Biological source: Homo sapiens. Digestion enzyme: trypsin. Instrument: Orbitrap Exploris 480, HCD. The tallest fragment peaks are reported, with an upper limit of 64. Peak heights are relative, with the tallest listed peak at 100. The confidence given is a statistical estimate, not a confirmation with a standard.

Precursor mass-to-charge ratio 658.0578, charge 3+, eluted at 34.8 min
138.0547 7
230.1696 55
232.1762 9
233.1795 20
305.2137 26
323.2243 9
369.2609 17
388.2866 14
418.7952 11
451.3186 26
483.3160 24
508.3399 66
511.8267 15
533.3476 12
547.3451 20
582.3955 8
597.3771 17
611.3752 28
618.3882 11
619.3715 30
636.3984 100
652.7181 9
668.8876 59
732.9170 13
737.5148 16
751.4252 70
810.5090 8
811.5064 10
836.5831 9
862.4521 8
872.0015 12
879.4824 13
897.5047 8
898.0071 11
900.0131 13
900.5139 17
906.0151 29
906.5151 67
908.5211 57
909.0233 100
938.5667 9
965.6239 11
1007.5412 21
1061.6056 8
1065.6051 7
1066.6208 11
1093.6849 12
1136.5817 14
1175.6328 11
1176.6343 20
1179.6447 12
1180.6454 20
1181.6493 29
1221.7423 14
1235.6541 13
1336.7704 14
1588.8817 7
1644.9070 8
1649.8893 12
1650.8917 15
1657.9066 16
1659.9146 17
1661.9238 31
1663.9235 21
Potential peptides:
  [TMTpro]-K[TMTpro]VEGAQN[Deamidated]QGK[TMTpro] (99%)
Modifications: a TMTpro tag on the N-terminus, a TMTpro tag on K1, deamidation on N7 and a TMTpro tag on K10
Monoisotopic mass: 1971.1571 Da
Matched intensity: 47%
Organism: Homo sapiens
Measured neutral mass: 1971.152 Da
Labelled peaks: [(451.3186, "y1 +K[TMTpro]"), (508.3399, "y2 +G"), (636.3984, "y3 +Q"), (751.4252, "y4 +N[Deamidated]"), (879.4824, "y5 +Q"), (1007.5412, "y7 +GA"), (1136.5817, "y8 +E"), (1235.6541, "y9 +V"), (737.5148, "b1 +[TMTpro]-K[TMTpro]"), (369.2609, "b1^2+"), (836.5831, "b2 +V"), (418.7952, "b2^2+"), (965.6239, "b3 +E"), (483.3160, "b3^2+"), (511.8267, "b4^2+ +G"), (1093.6849, "b5 +A"), (547.3451, "b5^2+"), (1221.7423, "b6 +Q"), (611.3752, "b6^2+"), (1336.7704, "b7 +N[Deamidated]"), (668.8876, "b7^2+"), (732.9170, "b8^2+ +Q"), (618.3882, "y3-H2O"), (619.3715, "y3-NH3"), (862.4521, "y5-NH3"), (305.2137, "intact tag")]